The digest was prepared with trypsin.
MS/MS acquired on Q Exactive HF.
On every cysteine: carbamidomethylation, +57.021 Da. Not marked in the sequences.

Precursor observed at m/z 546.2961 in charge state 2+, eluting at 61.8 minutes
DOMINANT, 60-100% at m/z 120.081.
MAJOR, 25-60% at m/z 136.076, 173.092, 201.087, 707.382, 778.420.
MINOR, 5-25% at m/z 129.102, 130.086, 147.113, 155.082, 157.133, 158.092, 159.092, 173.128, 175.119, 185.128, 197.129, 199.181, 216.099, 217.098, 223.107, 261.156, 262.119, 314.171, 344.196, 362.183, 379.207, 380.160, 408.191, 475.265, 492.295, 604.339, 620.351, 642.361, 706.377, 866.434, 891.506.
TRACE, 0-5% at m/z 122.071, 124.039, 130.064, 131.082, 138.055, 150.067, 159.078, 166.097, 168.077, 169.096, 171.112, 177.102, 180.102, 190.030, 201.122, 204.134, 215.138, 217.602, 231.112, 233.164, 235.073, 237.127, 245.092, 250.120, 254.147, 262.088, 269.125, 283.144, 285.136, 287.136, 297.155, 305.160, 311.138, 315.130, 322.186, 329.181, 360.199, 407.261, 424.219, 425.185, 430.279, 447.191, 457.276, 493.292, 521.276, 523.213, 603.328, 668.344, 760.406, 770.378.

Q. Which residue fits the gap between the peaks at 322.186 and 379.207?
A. The distance between the peaks is 57.021, which fits the residue mass of glycine (G), 57.021.

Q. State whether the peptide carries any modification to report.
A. No modifications to list.

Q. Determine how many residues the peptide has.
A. 10 residues long.

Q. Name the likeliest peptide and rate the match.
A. AEIASQLGFR, secure

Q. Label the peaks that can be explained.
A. 120.081: immonium F, 131.082: int(AS-CO), 157.133: int(IA-CO), 158.092: y(1)-NH3, 159.078: int(AS), 171.112: int(LG), 173.092: a(2), 175.119: y(1), 185.128: int(IA), 201.087: b(2), 216.099: int(SQ), 269.125: int(ASQ-H2O), 287.136: int(ASQ), 305.160: y(2)-NH3, 314.171: b(3), 322.186: y(2), 329.181: int(SQL), 362.183: y(3)-NH3, 379.207: y(3), 475.265: y(4)-NH3, 492.295: y(4), 603.328: y(5)-NH3, 620.351: y(5), 707.382: y(6), 760.406: y(7)-H2O, 778.420: y(7), 891.506: y(8)
Probable second peptide in the scan: FNYFIM(+15.99)NK [z=2] - 147.113: y(1), 261.156: y(2), 262.119: b(2), 408.191: y(3), 425.185: b(3), 521.276: y(4), 668.344: y(5)